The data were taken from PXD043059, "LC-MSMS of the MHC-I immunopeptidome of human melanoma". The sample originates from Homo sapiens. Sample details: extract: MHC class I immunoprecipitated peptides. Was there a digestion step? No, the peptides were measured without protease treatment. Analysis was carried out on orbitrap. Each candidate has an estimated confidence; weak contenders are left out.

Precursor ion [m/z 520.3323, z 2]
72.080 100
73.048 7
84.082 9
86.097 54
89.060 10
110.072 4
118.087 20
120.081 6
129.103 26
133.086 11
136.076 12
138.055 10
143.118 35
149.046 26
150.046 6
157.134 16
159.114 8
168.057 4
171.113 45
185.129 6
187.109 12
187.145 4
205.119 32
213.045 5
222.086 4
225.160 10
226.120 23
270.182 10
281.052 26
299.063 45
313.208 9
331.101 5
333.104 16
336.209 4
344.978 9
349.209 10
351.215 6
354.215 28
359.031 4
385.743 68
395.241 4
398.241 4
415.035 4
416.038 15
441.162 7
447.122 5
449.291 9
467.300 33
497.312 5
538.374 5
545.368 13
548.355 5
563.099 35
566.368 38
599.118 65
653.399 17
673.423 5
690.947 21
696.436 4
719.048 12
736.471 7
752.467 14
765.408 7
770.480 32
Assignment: GLVPQKIVSV (0.99)
Modifications: none; Calculated monoisotopic mass: 1038.6437 Da; Precursor error: +6.1 ppm; Explained intensity: 53%; Bonds covered: 7 of 9; Species: Homo sapiens; Order not shown by the fragments: G1-L2, K6-I7
Assigned peaks:
mz,ion
118.087,y1
205.119,y2
545.368,y5
673.423,y6
770.480,y7
385.743,y7++
171.113,b2
270.182,b3
736.471,b7
187.109,y2-H2O
752.467,y7-H2O
143.118,a2
226.120,int(PQ)
354.215,int(PQK)
467.300,int(PQKI)
566.368,int(PQKIV)
653.399,int(PQKIVS)
72.080,V immonium
84.082,K-NH3 immonium
86.097,L/I immonium